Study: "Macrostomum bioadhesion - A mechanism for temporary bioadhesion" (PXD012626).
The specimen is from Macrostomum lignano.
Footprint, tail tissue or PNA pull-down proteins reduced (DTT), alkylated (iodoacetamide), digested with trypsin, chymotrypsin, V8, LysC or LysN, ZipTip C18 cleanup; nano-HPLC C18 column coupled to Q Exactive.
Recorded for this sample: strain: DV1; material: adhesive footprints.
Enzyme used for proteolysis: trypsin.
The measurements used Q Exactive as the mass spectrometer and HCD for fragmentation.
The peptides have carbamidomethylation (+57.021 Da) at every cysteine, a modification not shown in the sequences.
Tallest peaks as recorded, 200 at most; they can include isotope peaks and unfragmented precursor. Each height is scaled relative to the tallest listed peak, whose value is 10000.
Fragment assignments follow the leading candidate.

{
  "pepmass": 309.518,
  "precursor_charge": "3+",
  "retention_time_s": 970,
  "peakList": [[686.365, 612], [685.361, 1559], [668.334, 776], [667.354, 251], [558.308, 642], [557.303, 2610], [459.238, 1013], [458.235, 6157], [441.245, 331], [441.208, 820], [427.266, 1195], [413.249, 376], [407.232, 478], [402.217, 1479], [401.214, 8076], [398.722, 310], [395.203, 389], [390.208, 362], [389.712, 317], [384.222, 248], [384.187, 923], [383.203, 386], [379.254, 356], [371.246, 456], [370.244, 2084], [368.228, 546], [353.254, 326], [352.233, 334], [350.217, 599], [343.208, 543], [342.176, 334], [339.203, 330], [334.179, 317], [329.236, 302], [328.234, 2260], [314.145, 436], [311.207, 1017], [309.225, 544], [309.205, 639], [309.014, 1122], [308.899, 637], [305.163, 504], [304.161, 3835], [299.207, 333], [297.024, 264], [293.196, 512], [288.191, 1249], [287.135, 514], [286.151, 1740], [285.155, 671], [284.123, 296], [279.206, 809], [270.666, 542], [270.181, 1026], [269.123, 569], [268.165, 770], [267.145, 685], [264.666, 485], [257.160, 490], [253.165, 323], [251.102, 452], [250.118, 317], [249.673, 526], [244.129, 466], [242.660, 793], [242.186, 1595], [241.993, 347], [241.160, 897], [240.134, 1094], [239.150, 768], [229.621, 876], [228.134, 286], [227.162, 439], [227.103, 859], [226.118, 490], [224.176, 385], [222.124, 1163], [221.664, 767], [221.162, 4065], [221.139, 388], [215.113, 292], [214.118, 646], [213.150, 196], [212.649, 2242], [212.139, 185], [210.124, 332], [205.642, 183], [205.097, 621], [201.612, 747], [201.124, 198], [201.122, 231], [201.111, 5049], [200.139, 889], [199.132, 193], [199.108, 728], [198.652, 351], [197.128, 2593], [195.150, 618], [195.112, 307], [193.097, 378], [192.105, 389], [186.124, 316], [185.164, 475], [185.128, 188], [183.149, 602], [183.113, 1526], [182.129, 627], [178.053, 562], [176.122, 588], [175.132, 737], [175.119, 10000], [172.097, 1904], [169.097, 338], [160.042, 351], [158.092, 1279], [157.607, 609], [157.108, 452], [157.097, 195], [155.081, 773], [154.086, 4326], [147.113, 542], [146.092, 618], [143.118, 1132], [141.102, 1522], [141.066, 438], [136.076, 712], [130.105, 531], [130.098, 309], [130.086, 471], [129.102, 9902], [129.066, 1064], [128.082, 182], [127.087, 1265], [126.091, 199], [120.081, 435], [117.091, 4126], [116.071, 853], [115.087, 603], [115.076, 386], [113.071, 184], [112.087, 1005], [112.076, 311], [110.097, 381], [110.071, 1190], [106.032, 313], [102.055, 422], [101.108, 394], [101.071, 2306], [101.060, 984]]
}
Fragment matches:
imm. Q 101.071
imm. K 101.108
imm. E 102.055
imm. R-NH3 112.087
y1-H2O 157.108
y1-NH3 158.092
y1 175.119
y1 isotope 176.122
y3-H2O++ 192.105
y3++ 201.111
y3++ isotope 201.612
b2-H2O 224.176
y4++ 229.621
b2 242.186
GPE internal 284.123
QVG internal 285.155
y2-H2O 286.151
y2-NH3 287.135
y2 304.161
y2 isotope 305.163
y6-H2O++ 334.179
b3-H2O 352.233
b3 370.244
b3 isotope 371.246
y3-H2O 383.203
y3-NH3 384.187
y7-NH3++ 398.722
y3 401.214
y3 isotope 402.217
y7++ 407.232
KQVG internal 413.249
y4-NH3 441.208
y4 458.235
y4 isotope 459.238
y5 557.303
y5 isotope 558.308
y6-H2O 667.354
y6-NH3 668.334
y6 685.361
y6 isotope 686.365
Rank 1: LKQVGPER (confidence 99%)
Modifications: none
Elemental formula: C40H71N13O12
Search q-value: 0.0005
Order not fixed by the main ion series: none